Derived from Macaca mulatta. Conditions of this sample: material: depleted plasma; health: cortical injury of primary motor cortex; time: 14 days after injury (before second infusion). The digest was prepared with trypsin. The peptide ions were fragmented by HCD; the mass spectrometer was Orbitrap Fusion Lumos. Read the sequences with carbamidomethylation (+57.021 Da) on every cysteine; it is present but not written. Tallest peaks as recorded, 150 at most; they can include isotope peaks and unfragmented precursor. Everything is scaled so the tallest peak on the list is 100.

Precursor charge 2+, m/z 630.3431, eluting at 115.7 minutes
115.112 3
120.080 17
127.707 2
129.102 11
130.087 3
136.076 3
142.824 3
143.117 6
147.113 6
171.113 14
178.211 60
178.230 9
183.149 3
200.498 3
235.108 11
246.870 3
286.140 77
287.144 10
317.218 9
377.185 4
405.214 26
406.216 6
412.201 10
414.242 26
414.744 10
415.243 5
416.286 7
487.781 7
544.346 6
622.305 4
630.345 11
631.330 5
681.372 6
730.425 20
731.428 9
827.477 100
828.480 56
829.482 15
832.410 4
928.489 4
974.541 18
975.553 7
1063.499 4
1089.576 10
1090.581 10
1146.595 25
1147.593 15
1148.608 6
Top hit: LGDFPWQVGIK (prob. 99%)
Modified residues: none
Elemental formula: C61H90N14O15
Precursor error: +0.5 ppm
Cleavages seen: 9 of 10
Residues the ladder does not order: G9-I10
Fragment assignments: 147.113 y1, 317.218 y3, 416.286 y4, 544.346 y5, 730.425 y6, 827.477 y7, 414.242 y7^2, 974.541 y8, 487.781 y8^2, 1089.576 y9, 1146.595 y10, 171.113 b2, 286.140 b3, 129.102 y1-H2O, 130.087 y1-NH3, 143.117 a2, 630.345 p^2, 412.201 internal PWQ, 681.372 internal PWQVGI, 120.080 imm. F, 287.144 b3 iso1, 414.744 y7^2 iso1, 415.243 y7^2 iso2, 731.428 y6 iso1, 828.480 y7 iso1, 829.482 y7 iso2, 975.553 y8 iso1, 1090.581 y9 iso1, 1147.593 y10 iso1